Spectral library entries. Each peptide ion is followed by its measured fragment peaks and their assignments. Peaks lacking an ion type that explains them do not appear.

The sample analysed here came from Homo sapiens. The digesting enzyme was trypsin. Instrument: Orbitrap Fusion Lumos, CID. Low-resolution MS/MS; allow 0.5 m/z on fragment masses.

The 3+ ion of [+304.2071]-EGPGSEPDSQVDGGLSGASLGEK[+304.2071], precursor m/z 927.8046
434.3:15[b1] 451.3:25[y1] 452.4:6[y1 isotope] 580.4:24[y2] 619.4:9[y3-H2O]
637.4:100[y3] 638.4:22[y3 isotope] 694.5:6[b11(2+)] 732.4:12[b5] 750.5:19[y4]
771.6:6[b13-H2O(2+)] 809.0:14[b14(2+)] 837.5:32[y5] 838.5:14[y5 isotope] 856.6:6[b15-H2O(2+)]
861.5:47[b6] 865.4:23[b15(2+)] 900.0:7[b16-H2O(2+)] 908.4:8[y6] 908.9:15[b16(2+)]
961.1:12[y17(2+)] 964.0:11[b18-H2O(2+)] 965.5:15[y7] 973.0:45[b18(2+)] 1007.5:20[b19-H2O(2+)]
1016.4:8[b19(2+) or y18-H2O(2+)] 1052.6:11[y8] 1064.1:41[b20-H2O(2+)] 1073.5:7[b8] 1101.6:18[b21(2+)]
1288.6:6[b10] 1387.7:11[b11] 1502.8:7[b12] 1729.7:7[b15]
Conf.: confident

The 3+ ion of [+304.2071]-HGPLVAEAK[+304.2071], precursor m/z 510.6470
355.3:51[b4(2+)] 404.8:81[b5(2+)] 440.3:88[b6(2+)] 442.3:14[b1] 451.4:73[y1]
452.2:15[y1 isotope] 499.4:5[b2] 522.5:70[y2] 523.4:8[y2 isotope] 540.4:100[b8(2+)]
544.8:8[y8(2+)] 651.4:46[y3] 722.5:52[y4] 723.5:20[y4 isotope] 808.6:5[b5]
821.6:9[y5] 822.5:6[y5 isotope]
Conf.: confident

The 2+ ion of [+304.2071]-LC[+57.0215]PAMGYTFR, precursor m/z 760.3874
305.4:9[y2-NH3] 390.4:13[a1] 418.4:36[b1] 550.3:5[a2] 578.4:31[b2]
643.4:13[y5] 728.6:30[b4-H2O] 746.4:15[b4] 751.5:19[precursor-H2O(2+)] 877.6:17[b5]
934.6:16[b6] 942.5:53[y8] 943.5:21[y8 isotope] 1097.6:18[b7] 1102.6:100[y9]
1103.6:26[y9 isotope] 1198.7:12[b8] 1345.7:9[b9]
Conf.: confident

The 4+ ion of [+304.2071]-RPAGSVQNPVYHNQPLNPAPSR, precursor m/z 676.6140
359.3:10[y3] 527.4:46[y5] 528.3:15[y5 isotope] 537.9:25[b12(3+)] 557.9:37[b8(2+)]
558.5:22[b2] 575.7:49[b13(3+)] 606.5:8[b9(2+)] 616.2:10[y11(2+)] 618.4:92[b14(3+)]
641.5:28[y6] 656.0:51[b10(2+)] 668.5:17[b4-H2O] 726.6:60[b17(3+)] 737.5:46[b11(2+) or y7-NH3]
754.4:6[y7] 806.0:14[b12(2+)] 851.5:100[y8] 863.0:6[b13(2+)] 927.1:12[b14(2+)]
979.6:23[y9] 980.6:8[y9 isotope] 1093.7:17[y10]
Conf.: confident

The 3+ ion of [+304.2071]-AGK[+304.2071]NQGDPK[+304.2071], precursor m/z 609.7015
376.2:3[b1] 490.3:2[b4(2+)] 548.4:70[y2] 549.4:14[y2 isotope] 554.3:4[b5(2+)]
582.9:4[b6(2+)] 604.0:9[precursor-H2O(3+)] 640.5:100[b7(2+)] 726.4:5[y8(2+)] 1279.8:9[b7]
1280.8:2[b7 isotope]
Conf.: confident

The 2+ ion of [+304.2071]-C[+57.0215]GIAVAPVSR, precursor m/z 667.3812
437.3:4[a1] 441.3:6[y4-NH3] 458.3:14[y4] 465.4:14[b1] 522.4:6[b2]
529.4:13[y5] 628.5:6[y6] 635.4:21[b3] 636.3:5[b3 isotope] 658.6:100[precursor-H2O(2+)]
699.5:19[y7] 706.5:12[b4] 805.6:24[b5] 812.6:4[y8] 869.6:22[y9]
876.6:44[b6] 877.4:4[b6 isotope] 1072.7:4[b8] 1159.7:5[b9]
Conf.: confident